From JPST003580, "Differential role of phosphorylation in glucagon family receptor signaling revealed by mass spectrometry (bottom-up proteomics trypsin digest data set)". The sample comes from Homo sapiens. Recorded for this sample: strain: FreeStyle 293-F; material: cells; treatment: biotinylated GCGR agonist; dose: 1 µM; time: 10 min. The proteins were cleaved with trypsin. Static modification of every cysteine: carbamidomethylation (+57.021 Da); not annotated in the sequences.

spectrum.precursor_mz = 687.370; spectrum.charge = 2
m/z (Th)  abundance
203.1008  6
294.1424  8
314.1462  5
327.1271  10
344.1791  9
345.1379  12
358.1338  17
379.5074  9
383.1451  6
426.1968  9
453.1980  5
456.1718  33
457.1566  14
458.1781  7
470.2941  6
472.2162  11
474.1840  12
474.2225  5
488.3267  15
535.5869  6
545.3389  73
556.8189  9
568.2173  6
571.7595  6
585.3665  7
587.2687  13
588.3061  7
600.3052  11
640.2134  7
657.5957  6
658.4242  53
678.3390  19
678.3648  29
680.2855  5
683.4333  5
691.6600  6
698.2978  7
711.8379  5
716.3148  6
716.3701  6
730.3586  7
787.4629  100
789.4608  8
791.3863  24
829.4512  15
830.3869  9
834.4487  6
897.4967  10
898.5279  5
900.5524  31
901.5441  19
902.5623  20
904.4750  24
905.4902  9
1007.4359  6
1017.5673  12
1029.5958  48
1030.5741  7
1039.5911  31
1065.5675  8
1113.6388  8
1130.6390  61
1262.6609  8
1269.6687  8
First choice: NETEIELGSLLR [secure, 99%]
Modifications: none
Calculated monoisotopic mass: 1372.7198 Da
Backbone bonds with an ion: 7 of 11
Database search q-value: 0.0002
Source protein: Serine/threonine-protein kinase ATR (ATR, Q13535)
Measured neutral mass: 1372.725 Da
Fragment assignments: 327.13 = b_3-H2O, 344.18 = int(TEI), 345.14 = b_3, 456.17 = b_4-H2O, 457.16 = b_4-NH3, 474.18 = b_4, 488.33 = y_4, 545.34 = y_5, 556.82 = y_10-H2O²⁺, 587.27 = b_5, 658.42 = y_6, 678.36 = p-H2O²⁺, 698.30 = b_6-H2O, 716.31 = b_6, 787.46 = y_7, 900.55 = y_8, 1029.60 = y_9, 1130.64 = y_10